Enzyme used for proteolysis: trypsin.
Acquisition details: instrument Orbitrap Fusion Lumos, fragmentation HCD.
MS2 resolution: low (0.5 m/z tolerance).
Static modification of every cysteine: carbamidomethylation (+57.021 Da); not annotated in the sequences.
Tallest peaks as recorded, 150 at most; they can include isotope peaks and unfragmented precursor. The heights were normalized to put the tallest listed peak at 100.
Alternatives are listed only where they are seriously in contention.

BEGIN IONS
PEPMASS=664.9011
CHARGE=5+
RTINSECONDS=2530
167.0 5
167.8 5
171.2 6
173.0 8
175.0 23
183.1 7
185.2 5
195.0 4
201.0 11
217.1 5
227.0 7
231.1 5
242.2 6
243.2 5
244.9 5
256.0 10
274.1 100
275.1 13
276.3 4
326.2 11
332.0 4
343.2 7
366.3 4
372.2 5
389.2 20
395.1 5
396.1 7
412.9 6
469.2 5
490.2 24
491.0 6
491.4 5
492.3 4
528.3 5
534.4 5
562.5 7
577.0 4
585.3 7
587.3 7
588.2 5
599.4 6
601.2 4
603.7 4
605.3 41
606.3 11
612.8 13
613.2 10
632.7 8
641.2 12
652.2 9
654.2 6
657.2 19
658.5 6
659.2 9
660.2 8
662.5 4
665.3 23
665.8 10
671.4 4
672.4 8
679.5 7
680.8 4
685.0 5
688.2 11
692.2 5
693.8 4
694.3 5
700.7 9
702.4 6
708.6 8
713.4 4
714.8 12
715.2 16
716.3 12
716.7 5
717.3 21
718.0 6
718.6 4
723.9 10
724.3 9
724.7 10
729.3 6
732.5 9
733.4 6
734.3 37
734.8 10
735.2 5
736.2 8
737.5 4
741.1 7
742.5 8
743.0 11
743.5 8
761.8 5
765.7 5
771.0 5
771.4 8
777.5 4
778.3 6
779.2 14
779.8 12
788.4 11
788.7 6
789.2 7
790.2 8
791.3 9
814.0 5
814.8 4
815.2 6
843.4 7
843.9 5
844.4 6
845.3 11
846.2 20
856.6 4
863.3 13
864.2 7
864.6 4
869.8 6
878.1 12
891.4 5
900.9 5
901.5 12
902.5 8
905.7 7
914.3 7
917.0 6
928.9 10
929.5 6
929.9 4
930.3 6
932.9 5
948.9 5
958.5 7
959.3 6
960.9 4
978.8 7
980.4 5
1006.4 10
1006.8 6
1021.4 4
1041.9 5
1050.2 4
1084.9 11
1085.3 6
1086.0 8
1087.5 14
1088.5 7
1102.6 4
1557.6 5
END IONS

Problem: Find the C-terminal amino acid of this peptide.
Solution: Arginine, written R.

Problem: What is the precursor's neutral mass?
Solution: In daltons, 3319.469, from (m/z − 1.00728) × 5.

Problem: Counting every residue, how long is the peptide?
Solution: Length: 30 residues.

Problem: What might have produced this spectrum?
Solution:
  ERAGQDMGLEHGFEKPLDSAMSAEEDTDVR | 0.99

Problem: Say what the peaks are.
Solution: y1 at 175.0 | y2 at 274.1 | y3 at 389.2 | y4 at 490.2 | y5 at 605.3 | y6 at 734.3 | y7 at 863.3 | y9 at 1021.4 | b6 at 657.2 | b10 at 1087.5 | b11^2+ at 613.2 | b12^2+ at 641.2 | b13^2+ at 714.8 | b14 at 1557.6 | b14^2+ at 779.2 | b15^2+ at 843.4 | b20^2+ at 1084.9 | b20^3+ at 723.9 | y3-17 at 372.2 | b7 or y21^3+ at 788.4 | b8 or y7-18 at 845.3 | b18^2+ or y28-18^3+ at 1006.4 | y5 iso1 at 606.3 | y7 iso1 at 864.2 | b10 iso1 at 1088.5

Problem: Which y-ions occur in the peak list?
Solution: y1, y2, y3, y4, y5, y6, y7 and y9.